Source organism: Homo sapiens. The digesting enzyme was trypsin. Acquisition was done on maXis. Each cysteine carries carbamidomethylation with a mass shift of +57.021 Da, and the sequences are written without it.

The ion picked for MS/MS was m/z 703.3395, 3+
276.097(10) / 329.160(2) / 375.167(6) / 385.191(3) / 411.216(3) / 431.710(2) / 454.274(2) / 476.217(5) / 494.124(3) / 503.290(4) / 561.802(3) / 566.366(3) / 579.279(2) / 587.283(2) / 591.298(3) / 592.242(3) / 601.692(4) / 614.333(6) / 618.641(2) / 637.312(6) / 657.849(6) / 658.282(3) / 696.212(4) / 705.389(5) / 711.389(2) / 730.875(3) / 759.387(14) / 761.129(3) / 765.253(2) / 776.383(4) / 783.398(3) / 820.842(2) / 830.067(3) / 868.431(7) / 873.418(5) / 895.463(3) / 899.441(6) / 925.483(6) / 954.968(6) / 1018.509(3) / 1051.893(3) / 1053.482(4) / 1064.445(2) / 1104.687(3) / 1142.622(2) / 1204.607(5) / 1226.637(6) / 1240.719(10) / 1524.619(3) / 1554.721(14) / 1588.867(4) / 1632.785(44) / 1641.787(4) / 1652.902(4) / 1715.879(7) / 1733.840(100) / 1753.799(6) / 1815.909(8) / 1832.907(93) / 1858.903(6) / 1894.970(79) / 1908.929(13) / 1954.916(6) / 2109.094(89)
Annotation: 1733.840 -> y15; 1832.907 -> y16; 1632.785 -> y14; 759.387 -> y13 2+; 276.097 -> b2; 1815.909 -> y16-NH3; 375.167 -> b3; 1226.637 -> y10; 476.217 -> b4; 783.398 -> y6; 730.875 -> y12 2+; 561.802 -> y9-NH3 2+
Rank 1: GW(diox)VTDGFSSLKDYWSTVK 40%
Neutral mass: 2106.997 Da